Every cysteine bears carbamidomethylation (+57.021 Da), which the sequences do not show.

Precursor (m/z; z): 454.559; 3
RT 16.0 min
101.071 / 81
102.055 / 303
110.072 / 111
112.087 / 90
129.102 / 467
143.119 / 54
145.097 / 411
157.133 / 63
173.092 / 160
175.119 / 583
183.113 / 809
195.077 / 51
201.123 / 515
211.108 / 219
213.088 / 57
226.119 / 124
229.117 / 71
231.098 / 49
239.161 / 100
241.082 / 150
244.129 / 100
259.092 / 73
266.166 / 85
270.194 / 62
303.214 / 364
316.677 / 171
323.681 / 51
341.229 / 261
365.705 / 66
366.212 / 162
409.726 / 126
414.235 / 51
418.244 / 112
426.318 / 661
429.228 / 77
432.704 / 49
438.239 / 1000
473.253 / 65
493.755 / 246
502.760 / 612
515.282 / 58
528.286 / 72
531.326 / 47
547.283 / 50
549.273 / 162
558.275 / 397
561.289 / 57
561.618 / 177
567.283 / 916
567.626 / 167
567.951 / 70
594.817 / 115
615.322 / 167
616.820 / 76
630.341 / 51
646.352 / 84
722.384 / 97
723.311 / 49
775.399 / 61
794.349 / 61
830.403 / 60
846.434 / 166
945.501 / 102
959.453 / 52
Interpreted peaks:
m/z 175.119: y1 +R
m/z 316.677: y5(2+)
m/z 366.212: y6(2+) +V
m/z 409.726: y7(2+) +S
m/z 438.239: y8(2+) +G
m/z 502.760: y9(2+) +E
m/z 567.283: y10(2+) +E
m/z 616.820: y11(2+) +V
m/z 229.117: b2 +EV
m/z 528.286: y4-17
m/z 615.322: y5-17
m/z 493.755: y9-18(2+)
m/z 558.275: y10-18(2+)
m/z 211.108: b2-18
m/z 102.055: a1
m/z 201.123: a2
m/z 226.119: internal-GSV-18
m/z 231.098: internal-EE-28
m/z 241.082: internal-EE-18
m/z 244.129: internal-GSV
m/z 259.092: internal-EE
m/z 112.087: immonium R-17
Putative peptide: EVEEGSVSVRDR
Estimated confidence: secure
Modified residues: none
Calculated mass: 1360.6583 Da
Explained intensity: 51%
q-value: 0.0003
From protein: Threonine--tRNA ligase (thrS, Q0RTX6)
Position in protein: 625-636
Organism: Frankia alni
Observed mass: 1360.655 Da

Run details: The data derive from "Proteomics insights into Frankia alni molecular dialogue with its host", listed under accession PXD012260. In terms of species, the sample is from Frankia alni ACN14a. Sample conditions: strain: ACN14a. Protease: trypsin. Measured on Q Exactive.